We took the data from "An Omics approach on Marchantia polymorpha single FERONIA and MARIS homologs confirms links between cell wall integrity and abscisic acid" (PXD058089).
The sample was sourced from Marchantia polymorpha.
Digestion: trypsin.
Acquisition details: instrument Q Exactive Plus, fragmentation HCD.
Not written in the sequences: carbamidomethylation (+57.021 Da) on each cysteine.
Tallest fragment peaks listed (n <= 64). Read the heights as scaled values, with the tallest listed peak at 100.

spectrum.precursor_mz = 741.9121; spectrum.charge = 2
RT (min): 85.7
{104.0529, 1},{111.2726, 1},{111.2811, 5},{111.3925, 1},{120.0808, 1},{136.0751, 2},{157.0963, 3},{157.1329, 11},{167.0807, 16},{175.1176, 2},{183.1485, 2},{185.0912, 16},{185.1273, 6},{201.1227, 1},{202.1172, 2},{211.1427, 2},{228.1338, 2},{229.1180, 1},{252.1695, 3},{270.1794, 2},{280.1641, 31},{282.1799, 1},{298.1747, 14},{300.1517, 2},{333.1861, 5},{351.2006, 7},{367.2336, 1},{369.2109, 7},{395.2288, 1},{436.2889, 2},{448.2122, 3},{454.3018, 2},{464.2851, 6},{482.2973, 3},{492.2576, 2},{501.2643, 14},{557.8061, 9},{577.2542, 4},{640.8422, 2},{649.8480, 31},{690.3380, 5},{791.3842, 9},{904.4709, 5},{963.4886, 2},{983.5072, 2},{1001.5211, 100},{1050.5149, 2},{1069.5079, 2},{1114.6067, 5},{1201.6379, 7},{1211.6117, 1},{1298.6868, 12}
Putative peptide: ALPSLPLTLEDASR 99%
Modified residues: none
Formula: C65H111N17O22
Precursor mass error: +0.5 ppm
Intensity explained: 91%
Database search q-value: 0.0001
Order not fixed by the main ion series: A1-L2, A12-S13
Marked peaks: [(175.1176, "y1"), (333.1861, "y3"), (448.2122, "y4"), (577.2542, "y5"), (690.3380, "y6"), (791.3842, "y7"), (904.4709, "y8"), (1001.5211, "y9"), (501.2643, "y9++"), (1114.6067, "y10"), (557.8061, "y10++"), (1201.6379, "y11"), (1298.6868, "y12"), (649.8480, "y12++"), (185.1273, "b2"), (282.1799, "b3"), (369.2109, "b4"), (482.2973, "b5"), (983.5072, "y9-H2O"), (492.2576, "y9-H2O++"), (640.8422, "y12-H2O++"), (351.2006, "b4-H2O"), (464.2851, "b5-H2O"), (157.1329, "a2"), (454.3018, "a5"), (157.0963, "PS-CO internal"), (167.0807, "PS-H2O internal"), (183.1485, "LP-CO internal"), (185.0912, "PS internal"), (201.1227, "SL internal"), (211.1427, "LP internal"), (280.1641, "LPS-H2O internal"), (298.1747, "LPS internal"), (395.2288, "PSLP internal")]